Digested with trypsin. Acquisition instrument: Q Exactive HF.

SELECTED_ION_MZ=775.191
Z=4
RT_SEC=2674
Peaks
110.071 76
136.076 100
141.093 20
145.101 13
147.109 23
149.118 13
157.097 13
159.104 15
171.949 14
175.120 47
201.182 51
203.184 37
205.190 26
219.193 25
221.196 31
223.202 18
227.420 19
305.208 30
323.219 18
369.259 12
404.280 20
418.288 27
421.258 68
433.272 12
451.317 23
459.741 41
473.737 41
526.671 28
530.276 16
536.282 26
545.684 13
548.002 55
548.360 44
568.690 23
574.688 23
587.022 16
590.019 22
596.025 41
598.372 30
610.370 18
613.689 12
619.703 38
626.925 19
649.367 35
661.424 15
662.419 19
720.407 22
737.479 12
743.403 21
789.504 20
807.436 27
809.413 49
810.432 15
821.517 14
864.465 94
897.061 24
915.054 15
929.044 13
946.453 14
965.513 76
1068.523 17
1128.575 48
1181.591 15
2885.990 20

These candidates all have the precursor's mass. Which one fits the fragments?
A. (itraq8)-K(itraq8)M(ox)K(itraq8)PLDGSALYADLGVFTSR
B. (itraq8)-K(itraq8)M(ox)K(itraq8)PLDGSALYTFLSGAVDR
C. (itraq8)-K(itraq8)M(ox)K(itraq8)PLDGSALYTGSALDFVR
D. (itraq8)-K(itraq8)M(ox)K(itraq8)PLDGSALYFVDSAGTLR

The answer is C, (itraq8)-K(itraq8)M(ox)K(itraq8)PLDGSALYTGSALDFVR.

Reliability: 99%
Peak identities:
imm(Y)	136.076
y(8)+	864.465
y(9)+	965.513
y(3)+	421.258
b(6)+++	548.002
y(10)+	1128.575
y(1)+	175.120
b(8)+++	596.025
b(9)+++	619.703
y(5)+	649.367
y(7)+	807.436
y(4)+	536.282
y(6)+	720.407
b(6)++	821.517
b(9)++	929.044
b(1)++	369.259